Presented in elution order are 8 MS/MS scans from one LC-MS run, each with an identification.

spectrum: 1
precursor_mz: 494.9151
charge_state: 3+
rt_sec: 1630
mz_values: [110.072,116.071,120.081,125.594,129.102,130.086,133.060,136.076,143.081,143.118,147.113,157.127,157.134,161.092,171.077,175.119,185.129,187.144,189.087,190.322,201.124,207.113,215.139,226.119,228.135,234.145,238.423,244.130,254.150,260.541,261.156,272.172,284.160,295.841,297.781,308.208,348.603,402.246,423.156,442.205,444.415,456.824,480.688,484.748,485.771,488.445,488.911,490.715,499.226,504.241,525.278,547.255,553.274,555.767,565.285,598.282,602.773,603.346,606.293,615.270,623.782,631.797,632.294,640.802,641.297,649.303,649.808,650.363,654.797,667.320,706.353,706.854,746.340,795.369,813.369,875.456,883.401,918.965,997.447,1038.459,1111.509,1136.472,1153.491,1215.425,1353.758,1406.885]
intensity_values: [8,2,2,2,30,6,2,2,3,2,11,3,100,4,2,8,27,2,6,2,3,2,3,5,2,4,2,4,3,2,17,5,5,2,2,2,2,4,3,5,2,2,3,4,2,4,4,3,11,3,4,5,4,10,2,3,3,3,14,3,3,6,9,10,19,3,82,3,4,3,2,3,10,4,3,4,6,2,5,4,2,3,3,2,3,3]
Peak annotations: 147.113 -> y1+ +K, 261.156 -> y2+ +N, 504.241 -> y4+ +NE, 632.294 -> y5+ +Q, 746.340 -> y6+ +N, 883.401 -> y7+ +H, 442.205 -> y7++, 997.447 -> y8+ +N, 499.226 -> y8++, 555.767 -> y9++ +L, 606.293 -> y10++ +T, 649.808 -> y11++ +S, 706.353 -> y12++ +L, 185.129 -> b2+ +AL, 129.102 -> y1-H2O+, 130.086 -> y1-NH3+, 244.130 -> y2-NH3+, 615.270 -> y5-NH3+, 490.715 -> y8-NH3++, 547.255 -> y9-NH3++, 640.802 -> y11-H2O++, 641.297 -> y11-NH3++, 254.150 -> b3-H2O+, 157.134 -> a2+, 488.911 -> prec-H2O+++, 161.092 -> internal ST-CO, 171.077 -> internal ST-H2O, 187.144 -> internal TL-CO, 189.087 -> internal ST, 201.124 -> internal LS, 215.139 -> internal TL, 228.135 -> internal LN, 110.072 -> imm H, 706.854 -> y12++ isotope
Assignment: ALSTLNHNQNENK
Chance of being right: 99%
Modified residues: none | Calculated monoisotopic mass: 1481.7223 Da | Cleavages seen: 11 of 12 | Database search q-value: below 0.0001

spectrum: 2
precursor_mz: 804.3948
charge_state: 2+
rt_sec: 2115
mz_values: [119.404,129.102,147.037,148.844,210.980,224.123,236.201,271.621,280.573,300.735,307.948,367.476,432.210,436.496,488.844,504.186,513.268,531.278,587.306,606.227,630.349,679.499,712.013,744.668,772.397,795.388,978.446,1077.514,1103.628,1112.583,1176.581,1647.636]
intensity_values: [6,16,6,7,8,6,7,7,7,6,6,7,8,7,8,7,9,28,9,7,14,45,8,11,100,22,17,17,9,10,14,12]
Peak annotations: 587.306 -> y4+, 978.446 -> y7+ +FDE, 1077.514 -> y8+ +V, 1176.581 -> y9+ +V, 432.210 -> b4+, 531.278 -> b5+ +V, 630.349 -> b6+ +V, 129.102 -> y1-H2O+, 1112.583 -> y9-CH4SO+, 513.268 -> b5-H2O+, 772.397 -> prec-CH4SO++, 795.388 -> prec-H2O++
Assignment: STDKVVFDEHM[Oxidation]RK
Chance of being right: 90%
Modified residues: oxidation on M11 | Calculated monoisotopic mass: 1606.7773 Da | Cleavages seen: 4 of 12 | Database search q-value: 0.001 | Species: Drosophila melanogaster

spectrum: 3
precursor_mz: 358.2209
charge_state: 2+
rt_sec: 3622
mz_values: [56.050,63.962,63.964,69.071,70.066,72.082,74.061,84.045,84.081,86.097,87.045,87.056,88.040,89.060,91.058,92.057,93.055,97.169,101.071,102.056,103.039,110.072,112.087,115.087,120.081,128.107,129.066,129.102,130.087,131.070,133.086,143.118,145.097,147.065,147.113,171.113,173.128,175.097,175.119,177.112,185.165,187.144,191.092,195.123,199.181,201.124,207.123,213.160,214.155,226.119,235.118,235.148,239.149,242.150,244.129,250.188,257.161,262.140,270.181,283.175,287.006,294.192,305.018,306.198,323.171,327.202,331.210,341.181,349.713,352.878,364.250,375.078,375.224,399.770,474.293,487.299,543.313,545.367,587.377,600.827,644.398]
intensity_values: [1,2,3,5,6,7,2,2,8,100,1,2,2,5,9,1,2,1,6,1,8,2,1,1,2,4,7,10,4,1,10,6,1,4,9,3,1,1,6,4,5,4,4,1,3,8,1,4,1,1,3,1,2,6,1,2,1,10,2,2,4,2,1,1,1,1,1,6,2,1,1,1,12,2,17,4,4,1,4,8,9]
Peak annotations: 147.113 -> y1+ +K, 262.140 -> y2+ +D, 375.224 -> y3+ +L, 474.293 -> y4+ +V, 587.377 -> y5+ +I, 294.192 -> y5++, 644.398 -> y6+ +G, 129.066 -> b2+ +AG, 242.150 -> b3+ +I, 129.102 -> y1-H2O+, 130.087 -> y1-NH3+, 244.129 -> y2-H2O+, 101.071 -> a2+, 214.155 -> a3+, 143.118 -> internal GI-CO, 171.113 -> internal GI, 185.165 -> internal IV-CO, 213.160 -> internal IV, 270.181 -> internal GIV, 72.082 -> imm V, 84.081 -> imm K-NH3, 86.097 -> imm L/I, 88.040 -> imm D
Assignment: AGIVLDK
Chance of being right: 99%
Modified residues: none | Calculated monoisotopic mass: 714.4276 Da | Cleavages seen: 6 of 6 | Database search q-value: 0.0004

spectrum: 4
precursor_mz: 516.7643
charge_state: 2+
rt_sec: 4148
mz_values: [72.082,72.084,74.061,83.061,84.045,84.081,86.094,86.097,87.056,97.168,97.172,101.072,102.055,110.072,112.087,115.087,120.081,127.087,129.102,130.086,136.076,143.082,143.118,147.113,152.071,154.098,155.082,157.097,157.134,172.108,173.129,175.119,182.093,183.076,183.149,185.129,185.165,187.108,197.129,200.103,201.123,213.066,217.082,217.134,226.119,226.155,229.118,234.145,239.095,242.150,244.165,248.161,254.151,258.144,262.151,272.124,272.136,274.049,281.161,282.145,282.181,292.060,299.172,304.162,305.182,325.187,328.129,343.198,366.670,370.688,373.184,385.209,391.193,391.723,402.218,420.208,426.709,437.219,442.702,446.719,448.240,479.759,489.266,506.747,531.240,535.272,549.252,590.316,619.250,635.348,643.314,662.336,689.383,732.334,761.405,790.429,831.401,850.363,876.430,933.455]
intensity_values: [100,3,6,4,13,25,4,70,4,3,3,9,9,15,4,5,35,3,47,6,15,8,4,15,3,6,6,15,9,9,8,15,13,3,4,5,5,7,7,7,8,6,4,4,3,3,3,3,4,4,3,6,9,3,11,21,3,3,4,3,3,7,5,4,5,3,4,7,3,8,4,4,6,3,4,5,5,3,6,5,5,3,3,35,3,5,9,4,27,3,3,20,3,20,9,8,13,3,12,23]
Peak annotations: 147.113 -> y1+ +K, 234.145 -> y2+ +S, 305.182 -> y3+ +A, 420.208 -> y4+ +D, 549.252 -> y5+ +E, 662.336 -> y6+ +L, 761.405 -> y7+ +V, 876.430 -> y8+ +D, 933.455 -> y9+ +G, 157.097 -> b2+ +VG, 272.124 -> b3+ +D, 130.086 -> y1-NH3+, 531.240 -> y5-H2O+, 129.102 -> a2+, 385.209 -> internal GDVL, 72.082 -> imm V, 84.045 -> imm E-H2O, 84.081 -> imm K-NH3, 86.097 -> imm L/I, 102.055 -> imm E
Assignment: VGDVLEDASK
Chance of being right: 99%
Modified residues: none | Calculated monoisotopic mass: 1031.5135 Da | Cleavages seen: 9 of 9 | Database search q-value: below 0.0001

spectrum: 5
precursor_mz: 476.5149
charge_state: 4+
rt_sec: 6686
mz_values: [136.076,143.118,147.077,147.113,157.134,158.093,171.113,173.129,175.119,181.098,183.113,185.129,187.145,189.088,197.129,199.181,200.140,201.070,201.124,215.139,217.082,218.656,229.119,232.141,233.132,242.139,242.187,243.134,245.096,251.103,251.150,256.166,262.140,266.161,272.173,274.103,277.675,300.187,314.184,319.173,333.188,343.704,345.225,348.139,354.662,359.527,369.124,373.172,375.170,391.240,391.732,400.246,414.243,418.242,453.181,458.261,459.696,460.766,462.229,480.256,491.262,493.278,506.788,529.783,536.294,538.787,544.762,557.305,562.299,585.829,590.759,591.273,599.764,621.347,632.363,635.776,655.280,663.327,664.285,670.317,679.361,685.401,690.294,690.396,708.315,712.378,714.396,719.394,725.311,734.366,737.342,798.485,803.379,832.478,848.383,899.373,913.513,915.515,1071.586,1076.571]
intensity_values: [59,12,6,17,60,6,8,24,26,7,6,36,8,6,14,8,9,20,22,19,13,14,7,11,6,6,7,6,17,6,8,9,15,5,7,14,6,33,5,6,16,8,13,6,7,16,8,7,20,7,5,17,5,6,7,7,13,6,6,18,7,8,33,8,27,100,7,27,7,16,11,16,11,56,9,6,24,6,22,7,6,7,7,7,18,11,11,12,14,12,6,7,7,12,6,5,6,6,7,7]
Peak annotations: 147.113 -> y1+ +K, 262.140 -> y2+ +D, 632.363 -> y5+ +IKE, 719.394 -> y6+ +S, 832.478 -> y7+ +L, 1076.571 -> y9+ +PM[Oxidation], 538.787 -> y9++, 359.527 -> y9+++, 266.161 -> b2+ +HK, 314.184 -> b5++ +VVY, 714.396 -> b6+ +S, 414.243 -> b7++ +L, 373.172 -> y3-H2O+, 915.515 -> y8-CH4SO+, 506.788 -> y9-CH4SO++, 529.783 -> y9-H2O++, 458.261 -> internal SIKE, 136.076 -> imm Y
Assignment: HKVVYSLPM[Oxidation]LSIKEDK
Chance of being right: 99%
Modified residues: oxidation on M9 | Calculated monoisotopic mass: 1902.0285 Da | Cleavages seen: 9 of 15 | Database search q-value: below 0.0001

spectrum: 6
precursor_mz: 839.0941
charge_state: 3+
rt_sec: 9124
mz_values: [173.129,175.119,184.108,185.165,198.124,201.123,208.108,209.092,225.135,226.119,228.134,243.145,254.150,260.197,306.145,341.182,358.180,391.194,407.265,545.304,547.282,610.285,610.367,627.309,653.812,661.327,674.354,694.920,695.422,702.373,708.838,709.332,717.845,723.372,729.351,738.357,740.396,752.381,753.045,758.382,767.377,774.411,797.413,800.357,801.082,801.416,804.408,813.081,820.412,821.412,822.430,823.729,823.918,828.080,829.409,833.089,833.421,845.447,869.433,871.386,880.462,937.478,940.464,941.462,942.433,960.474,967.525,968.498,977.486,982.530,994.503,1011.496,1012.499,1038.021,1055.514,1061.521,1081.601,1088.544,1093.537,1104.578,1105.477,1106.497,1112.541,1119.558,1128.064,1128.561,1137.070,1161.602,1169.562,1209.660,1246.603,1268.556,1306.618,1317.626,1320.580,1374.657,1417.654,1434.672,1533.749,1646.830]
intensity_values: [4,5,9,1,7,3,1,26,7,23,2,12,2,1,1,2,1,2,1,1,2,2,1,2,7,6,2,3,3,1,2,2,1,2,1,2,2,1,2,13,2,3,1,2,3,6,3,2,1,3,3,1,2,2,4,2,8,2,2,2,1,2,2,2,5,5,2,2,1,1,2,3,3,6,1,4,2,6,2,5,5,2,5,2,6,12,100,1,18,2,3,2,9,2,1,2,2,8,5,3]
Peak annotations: 175.119 -> y1+ +R, 545.304 -> y4+ +ELQ, 674.354 -> y5+ +E, 821.412 -> y6+ +F, 1055.514 -> y8+ +SF, 1112.541 -> y9+ +G, 1169.562 -> y10+ +G, 1306.618 -> y11+ +H, 653.812 -> y11++, 1434.672 -> y12+ +Q, 717.845 -> y12++, 1533.749 -> y13+ +V, 767.377 -> y13++, 1646.830 -> y14+ +L, 823.918 -> y14++, 880.462 -> y15++ +L, 937.478 -> y16++ +N, 994.503 -> y17++ +N, 1038.021 -> y18++ +S, 1088.544 -> y19++ +T, 1137.070 -> y20++ +P, 758.382 -> y20+++, 801.082 -> y21+++ +K, 243.145 -> b2+ +NK, 982.530 -> b9+, 1081.601 -> b10+ +V, 1209.660 -> b11+ +Q, 702.373 -> b13++ +HG, 1417.654 -> y12-NH3+, 708.838 -> y12-H2O++, 709.332 -> y12-NH3++, 1128.064 -> y20-H2O++, 1128.561 -> y20-NH3++, 225.135 -> b2-H2O+, 226.119 -> b2-NH3+, 738.357 -> b7-H2O+, 833.089 -> prec-H2O+++, 833.421 -> prec-NH3+++, 228.134 -> internal NL, 627.309 -> internal PTSNNL, 801.416 -> y21+++ isotope
Assignment: NKPTSNNLLVQHGGSFFEELQR
Chance of being right: 99%
Modified residues: none | Calculated monoisotopic mass: 2514.2615 Da | Cleavages seen: 18 of 21 | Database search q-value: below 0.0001

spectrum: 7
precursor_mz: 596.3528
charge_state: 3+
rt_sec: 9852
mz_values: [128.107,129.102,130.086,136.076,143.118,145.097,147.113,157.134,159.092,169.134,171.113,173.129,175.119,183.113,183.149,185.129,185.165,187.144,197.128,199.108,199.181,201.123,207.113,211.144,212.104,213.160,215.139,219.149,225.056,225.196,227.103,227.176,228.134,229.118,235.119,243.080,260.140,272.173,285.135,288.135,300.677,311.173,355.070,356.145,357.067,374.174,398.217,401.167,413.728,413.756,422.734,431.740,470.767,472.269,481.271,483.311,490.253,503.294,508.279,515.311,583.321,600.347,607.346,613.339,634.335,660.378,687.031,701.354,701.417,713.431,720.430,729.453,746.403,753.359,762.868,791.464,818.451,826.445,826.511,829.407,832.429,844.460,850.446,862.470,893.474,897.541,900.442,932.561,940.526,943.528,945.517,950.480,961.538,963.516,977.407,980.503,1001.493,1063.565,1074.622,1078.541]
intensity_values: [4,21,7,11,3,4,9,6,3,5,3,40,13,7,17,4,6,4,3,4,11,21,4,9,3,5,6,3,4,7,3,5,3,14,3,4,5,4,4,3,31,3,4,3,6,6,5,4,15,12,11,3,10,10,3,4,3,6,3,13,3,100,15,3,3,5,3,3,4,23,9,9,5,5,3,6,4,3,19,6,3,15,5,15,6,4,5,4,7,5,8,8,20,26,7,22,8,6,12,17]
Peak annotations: 175.119 -> y1+ +R, 503.294 -> y4+ +TLN, 600.347 -> y5+ +P, 300.677 -> y5++, 713.431 -> y6+ +L, 826.511 -> y7+ +L, 660.378 -> b6+, 862.470 -> b8+ +TT, 431.740 -> b8++, 961.538 -> b9+ +V, 481.271 -> b9++, 1074.622 -> b10+ +L, 583.321 -> y5-NH3+, 211.144 -> b2-NH3+, 844.460 -> b8-H2O+, 422.734 -> b8-H2O++, 897.541 -> b9-CH4SO+, 943.528 -> b9-H2O+, 472.269 -> b9-H2O++
Assignment: KVM[Oxidation]ATITTVLLPTLNR
Chance of being right: 90%
Modified residues: oxidation on M3 | Calculated monoisotopic mass: 1786.0386 Da | Cleavages seen: 7 of 15 | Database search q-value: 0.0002 | Species: Drosophila melanogaster
Probable second peptide in the scan: LDGDAIVDFVK (2+, m/z 596.32): 147.113 -> y1+, 229.118 -> b2+, 401.167 -> b4+, 508.279 -> y4+, 607.346 -> y5+, 720.430 -> y6+, 791.464 -> y7+, 963.516 -> y9+, 1078.541 -> y10+

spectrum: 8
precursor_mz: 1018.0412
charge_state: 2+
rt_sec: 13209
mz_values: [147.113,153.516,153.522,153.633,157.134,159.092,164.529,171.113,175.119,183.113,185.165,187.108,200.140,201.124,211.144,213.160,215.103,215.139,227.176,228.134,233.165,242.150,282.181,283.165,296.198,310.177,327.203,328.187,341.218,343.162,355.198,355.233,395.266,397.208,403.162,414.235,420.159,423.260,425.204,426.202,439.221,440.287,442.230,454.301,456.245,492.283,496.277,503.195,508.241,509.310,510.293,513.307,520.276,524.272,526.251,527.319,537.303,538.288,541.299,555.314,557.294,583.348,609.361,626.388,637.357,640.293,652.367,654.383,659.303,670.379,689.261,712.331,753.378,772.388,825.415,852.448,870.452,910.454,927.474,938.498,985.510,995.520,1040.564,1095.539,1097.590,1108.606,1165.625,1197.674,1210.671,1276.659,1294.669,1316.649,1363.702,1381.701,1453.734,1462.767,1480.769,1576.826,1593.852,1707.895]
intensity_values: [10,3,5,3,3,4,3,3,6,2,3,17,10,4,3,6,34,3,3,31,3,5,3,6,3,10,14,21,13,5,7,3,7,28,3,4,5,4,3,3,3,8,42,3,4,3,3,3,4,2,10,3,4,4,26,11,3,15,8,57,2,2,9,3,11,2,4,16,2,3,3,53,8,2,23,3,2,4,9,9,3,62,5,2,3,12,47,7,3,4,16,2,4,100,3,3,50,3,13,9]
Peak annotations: 147.113 -> y1+ +K, 310.177 -> y2+ +Y, 397.208 -> y3+ +S, 526.251 -> y4+ +E, 712.331 -> y5+ +W, 825.415 -> y6+ +I, 938.498 -> y7+ +L, 995.520 -> y8+ +G, 1108.606 -> y9+ +I, 1165.625 -> y10+ +G, 1294.669 -> y11+ +E, 1381.701 -> y12+ +S, 1480.769 -> y13+ +V, 1593.852 -> y14+ +L, 1707.895 -> y15+ +N, 215.103 -> b2+ +DV, 328.187 -> b3+ +L, 442.230 -> b4+ +N, 555.314 -> b5+ +L, 654.383 -> b6+ +V, 870.452 -> b8+ +SE, 927.474 -> b9+ +G, 1040.564 -> b10+ +I, 1097.590 -> b11+ +G, 1210.671 -> b12+ +L, 508.241 -> y4-H2O+, 1276.659 -> y11-H2O+, 1363.702 -> y12-H2O+, 1462.767 -> y13-H2O+, 1576.826 -> y14-NH3+, 425.204 -> b4-NH3+, 537.303 -> b5-H2O+, 538.288 -> b5-NH3+, 637.357 -> b6-NH3+, 852.448 -> b8-H2O+, 910.454 -> b9-NH3+, 187.108 -> a2+, 414.235 -> a4+, 527.319 -> a5+, 626.388 -> a6+, 171.113 -> internal GI, 185.165 -> internal VL-CO, 200.140 -> internal LN-CO, 213.160 -> internal VL, 227.176 -> internal LI, 228.134 -> internal LN, 327.203 -> internal VLN, 341.218 -> internal LNL, 403.162 -> internal WES, 440.287 -> internal VLNL, 159.092 -> imm W
Assignment: DVLNLVSEGIGLIWESYK
Chance of being right: 99%
Modified residues: none | Calculated monoisotopic mass: 2034.0674 Da | Cleavages seen: 16 of 17 | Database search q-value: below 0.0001 | Species: Drosophila melanogaster

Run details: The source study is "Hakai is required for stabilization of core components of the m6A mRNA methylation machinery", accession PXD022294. The sample under study is from Drosophila melanogaster. Experimental condition: strain: S2R+; material: cells; genotype: control knockdown (lacZ dsRNA). The digest was prepared with trypsin. Instrument: Q Exactive Plus (fragmentation by HCD).